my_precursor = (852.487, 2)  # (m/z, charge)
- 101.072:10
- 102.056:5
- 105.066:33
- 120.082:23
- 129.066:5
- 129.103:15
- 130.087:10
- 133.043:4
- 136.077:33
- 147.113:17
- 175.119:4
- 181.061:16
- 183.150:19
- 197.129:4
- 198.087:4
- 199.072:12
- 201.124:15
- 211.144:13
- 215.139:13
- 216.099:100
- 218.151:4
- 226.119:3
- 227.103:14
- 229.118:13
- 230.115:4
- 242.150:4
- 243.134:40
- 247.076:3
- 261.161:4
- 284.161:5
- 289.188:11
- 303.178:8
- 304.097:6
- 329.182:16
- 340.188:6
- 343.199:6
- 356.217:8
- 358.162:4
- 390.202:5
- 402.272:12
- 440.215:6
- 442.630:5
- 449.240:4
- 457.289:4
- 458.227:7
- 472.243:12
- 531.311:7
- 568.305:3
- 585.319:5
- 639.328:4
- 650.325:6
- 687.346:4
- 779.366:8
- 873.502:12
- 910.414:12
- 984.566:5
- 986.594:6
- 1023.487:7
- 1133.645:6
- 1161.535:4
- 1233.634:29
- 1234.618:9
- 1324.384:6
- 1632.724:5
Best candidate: SQIELFITQLEIAAK
Confidence: 99%
Elemental formula: C78H130N18O24 | Calculated mass: 1702.9505 Da | Explained intensity: 47% | Bonds covered: 11 of 14 | Observed mass: 1702.959 Da | Order taken from the database: S1-Q2, T8-L10
What each peak is: y1 +K = 147.113, y2 +A = 218.151, y3 +A = 289.188, y4 +I = 402.272, y5 +E = 531.311, y8 +TQL = 873.502, y9 +I = 986.594, y10 +F = 1133.645, b2 +SQ = 216.099, b3 +I = 329.182, b4 +E = 458.227, y1-18 = 129.103, y1-17 = 130.087, y2-17 = 201.124, b2-18 = 198.087, b2-17 = 199.072, b4-18 = 440.215, int ITQ = 343.199, int IEL = 356.217, int ELF = 390.202, int TQLE = 472.243, imm Q = 101.072, imm E = 102.056, imm F = 120.082
Probably mixed in: IDIEPLLMEAFEQR (2+, m/z 852.44): y1 = 175.119, b2 = 229.118, y2 = 303.178, y5 = 650.325, y6 = 779.366, y7 = 910.414, y10 = 1233.634

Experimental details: Sample conditions: organism: Treponema sp. T19; material: cell pellet. The protease here was trypsin. These spectra were measured on Q Exactive.